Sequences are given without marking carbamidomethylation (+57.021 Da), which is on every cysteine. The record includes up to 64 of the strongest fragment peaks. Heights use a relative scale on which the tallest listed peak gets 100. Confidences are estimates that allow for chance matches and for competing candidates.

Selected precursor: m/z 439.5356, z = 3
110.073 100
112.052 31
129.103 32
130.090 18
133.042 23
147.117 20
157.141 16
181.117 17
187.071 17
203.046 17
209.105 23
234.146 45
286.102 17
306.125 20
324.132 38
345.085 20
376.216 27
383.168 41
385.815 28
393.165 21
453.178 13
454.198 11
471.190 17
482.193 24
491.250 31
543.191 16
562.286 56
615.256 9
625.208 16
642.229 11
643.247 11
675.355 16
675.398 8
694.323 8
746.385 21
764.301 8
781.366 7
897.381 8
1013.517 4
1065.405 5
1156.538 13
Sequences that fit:
* CSDAHAIADAASK 99%
Formula: C52H85N17O21S
Calculated mass: 1315.5827 Da
Mass error: +1.7 ppm
Explained intensity: 55%
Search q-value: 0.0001
Measured neutral mass: 1315.585 Da
Order taken from the database: S2-H5, S12-K13
Marked peaks:
110.073 100 Imm-H
112.052 31 unassigned
129.103 32 y1-H2O+
130.090 18 unassigned
133.042 23 a1+
147.117 20 unassigned
157.141 16 unassigned
181.117 17 unassigned
187.071 17 int. DA
203.046 17 unassigned
209.105 23 int. AH
234.146 45 y2+
286.102 17 b5++
306.125 20 unassigned
324.132 38 int. DAH
345.085 20 b3-H2O+
376.216 27 y4+
383.168 41 unassigned
385.815 28 unassigned
393.165 21 unassigned
453.178 13 unassigned
454.198 11 unassigned
471.190 17 b9++
482.193 24 unassigned
491.250 31 y5+
543.191 16 unassigned
562.286 56 y6+
615.256 9 unassigned
625.208 16 unassigned
642.229 11 b6+
643.247 11 unassigned
675.355 16 y7+
675.398 8 unassigned
694.323 8 unassigned
746.385 21 unassigned
764.301 8 unassigned
781.366 7 unassigned
897.381 8 unassigned
1013.517 4 unassigned
1065.405 5 unassigned
1156.538 13 y12+

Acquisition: Organism of origin: Arabidopsis thaliana. Proteolysis: trypsin. MS used: TripleTOF 5600.